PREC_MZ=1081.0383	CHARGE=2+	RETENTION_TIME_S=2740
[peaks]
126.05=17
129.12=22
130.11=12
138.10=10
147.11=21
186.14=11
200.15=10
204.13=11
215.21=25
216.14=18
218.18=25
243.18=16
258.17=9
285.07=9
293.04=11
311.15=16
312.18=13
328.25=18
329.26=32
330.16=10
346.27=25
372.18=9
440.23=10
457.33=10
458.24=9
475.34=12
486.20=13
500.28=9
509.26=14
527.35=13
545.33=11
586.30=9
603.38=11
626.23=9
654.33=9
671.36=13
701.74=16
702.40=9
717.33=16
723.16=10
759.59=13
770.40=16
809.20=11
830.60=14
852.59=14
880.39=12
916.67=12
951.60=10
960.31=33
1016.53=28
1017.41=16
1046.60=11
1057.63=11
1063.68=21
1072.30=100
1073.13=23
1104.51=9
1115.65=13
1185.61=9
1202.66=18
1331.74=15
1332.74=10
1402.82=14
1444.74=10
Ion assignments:
147.11,y(1)
218.18,y(2)
346.27,y(3)
475.34,y(4)
603.38,y(5)
717.33,y(6)
830.60,y(7)
1046.60,y(9)
1402.82,y(12)
809.20,y(14) 2+
852.59,y(15) 2+
916.67,y(16) 2+
960.31,y(17) 2+
1016.53,y(18) 2+
243.18,b(2)
545.33,b(5)
1115.65,b(10)
1331.74,b(12)
1444.74,b(13)
129.12,y(1)-H2O
200.15,y(2)-H2O
328.25,y(3)-H2O
329.26,y(3)-NH3
457.33,y(4)-H2O
586.30,y(5)-NH3
440.23,b(4)-H2O
527.35,b(5)-H2O
215.21,a(2)
759.59,y(13) 2+ or b(7)
1185.61,b(11)-NH3 or y(10)-NH3
1202.66,y(10) or b(11)
1072.30,prec-H2O 2+
1332.74,b(12) M+1
Call: ELSQSVDSLRSELNQEQAK
Chance of being right: 99%
Formula: C88H149N27O36 | Calculated monoisotopic mass: 2160.0659 Da | Mass error: -1.8 ppm | Matched intensity: 62% | Cleavages seen: 14 of 18 | From protein: Lamin (A0A913XHC1) | Position in protein: 303-321 | Taxon: Exaiptasia diaphana | Precursor neutral mass: 2160.062 Da

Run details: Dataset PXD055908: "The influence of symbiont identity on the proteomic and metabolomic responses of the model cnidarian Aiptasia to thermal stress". The sample material stems from Exaiptasia diaphana. Conditions of this sample: material: host tissue fraction (symbionts removed). Digested with trypsin. Acquisition details: instrument Orbitrap Fusion Lumos, fragmentation HCD. Fragment tolerance: 0.5 m/z.